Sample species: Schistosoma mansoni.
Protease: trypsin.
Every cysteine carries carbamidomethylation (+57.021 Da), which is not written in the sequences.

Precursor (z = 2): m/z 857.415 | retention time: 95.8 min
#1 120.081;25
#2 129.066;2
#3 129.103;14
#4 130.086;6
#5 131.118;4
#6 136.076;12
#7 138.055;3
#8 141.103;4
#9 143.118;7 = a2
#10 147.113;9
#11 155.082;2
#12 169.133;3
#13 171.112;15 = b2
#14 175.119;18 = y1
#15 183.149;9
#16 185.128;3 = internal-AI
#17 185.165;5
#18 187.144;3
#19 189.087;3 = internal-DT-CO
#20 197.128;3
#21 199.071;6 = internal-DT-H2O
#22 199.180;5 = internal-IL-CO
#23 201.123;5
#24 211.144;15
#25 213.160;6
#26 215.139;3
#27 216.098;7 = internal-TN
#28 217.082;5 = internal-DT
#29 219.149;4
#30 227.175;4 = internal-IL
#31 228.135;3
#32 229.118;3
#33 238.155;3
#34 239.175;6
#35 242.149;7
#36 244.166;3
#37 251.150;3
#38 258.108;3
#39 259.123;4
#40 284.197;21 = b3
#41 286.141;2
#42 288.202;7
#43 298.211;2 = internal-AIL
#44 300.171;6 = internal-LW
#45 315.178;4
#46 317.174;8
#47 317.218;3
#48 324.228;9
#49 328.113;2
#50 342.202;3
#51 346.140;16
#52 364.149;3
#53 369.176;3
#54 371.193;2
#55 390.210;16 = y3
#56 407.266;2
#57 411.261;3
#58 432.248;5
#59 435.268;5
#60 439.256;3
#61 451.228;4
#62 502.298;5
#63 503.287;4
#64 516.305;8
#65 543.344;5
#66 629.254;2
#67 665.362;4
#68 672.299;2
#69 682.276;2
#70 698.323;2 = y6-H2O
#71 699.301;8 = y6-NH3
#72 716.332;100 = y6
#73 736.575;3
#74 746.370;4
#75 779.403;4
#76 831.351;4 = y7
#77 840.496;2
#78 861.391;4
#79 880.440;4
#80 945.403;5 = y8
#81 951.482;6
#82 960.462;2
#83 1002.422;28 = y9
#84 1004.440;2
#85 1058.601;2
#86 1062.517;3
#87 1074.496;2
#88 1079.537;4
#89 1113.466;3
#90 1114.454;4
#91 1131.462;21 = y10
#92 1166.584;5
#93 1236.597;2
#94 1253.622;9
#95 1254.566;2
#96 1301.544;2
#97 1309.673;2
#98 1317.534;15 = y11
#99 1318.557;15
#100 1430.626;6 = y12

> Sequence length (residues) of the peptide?
Peptide length = 15 residues.

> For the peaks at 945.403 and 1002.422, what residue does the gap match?
A gap of 57.019 fits glycine (G), residue mass 57.021.

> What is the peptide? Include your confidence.
VAILWEGNDPNDTNR - confident, 99%